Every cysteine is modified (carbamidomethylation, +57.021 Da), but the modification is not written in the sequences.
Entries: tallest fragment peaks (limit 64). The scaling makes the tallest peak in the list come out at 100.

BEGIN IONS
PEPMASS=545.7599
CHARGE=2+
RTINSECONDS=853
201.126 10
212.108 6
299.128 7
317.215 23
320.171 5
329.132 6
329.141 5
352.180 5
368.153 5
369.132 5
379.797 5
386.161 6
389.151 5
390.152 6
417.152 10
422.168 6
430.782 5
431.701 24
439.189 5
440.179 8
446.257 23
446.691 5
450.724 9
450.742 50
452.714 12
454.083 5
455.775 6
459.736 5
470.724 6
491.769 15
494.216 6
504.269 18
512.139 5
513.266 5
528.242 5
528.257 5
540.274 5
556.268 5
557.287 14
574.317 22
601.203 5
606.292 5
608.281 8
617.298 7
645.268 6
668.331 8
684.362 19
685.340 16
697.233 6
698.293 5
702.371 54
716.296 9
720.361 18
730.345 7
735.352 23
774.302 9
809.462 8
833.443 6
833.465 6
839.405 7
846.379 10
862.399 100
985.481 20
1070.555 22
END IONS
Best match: DLCQQEAVK (prob. 99%)
Calculated monoisotopic mass: 1089.5125 Da | Mass error: -6.6 ppm | Intensity explained: 46% | Bonds covered: 5 of 8 | Protein match: Protein disulfide-isomerase A5 (PDIA5, Q2KIL5) | Residues: 465-473 | Measured neutral mass: 1089.505 Da | Stretches of unproven order: D1-L2, A7-K9
Marked peaks: 317.215 -> y3, 446.257 -> y4, 574.317 -> y5, 702.371 -> y6, 862.399 -> y7, 431.701 -> y7++, 389.151 -> b3, 645.268 -> b5, 774.302 -> b6, 557.287 -> y5-NH3, 684.362 -> y6-H2O, 685.340 -> y6-NH3, 201.126 -> a2, 329.141 -> int. QEA, 368.153 -> int. QQE-H2O, 386.161 -> int. QQE, 417.152 -> int. CQQ

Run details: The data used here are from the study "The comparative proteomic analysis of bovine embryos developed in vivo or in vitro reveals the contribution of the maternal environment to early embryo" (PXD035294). organism=Bos taurus. Experimental condition: material: pool of 4 embryos; time: 4-6 cell stage. Proteolysis was carried out with trypsin. The spectra were recorded on timsTOF.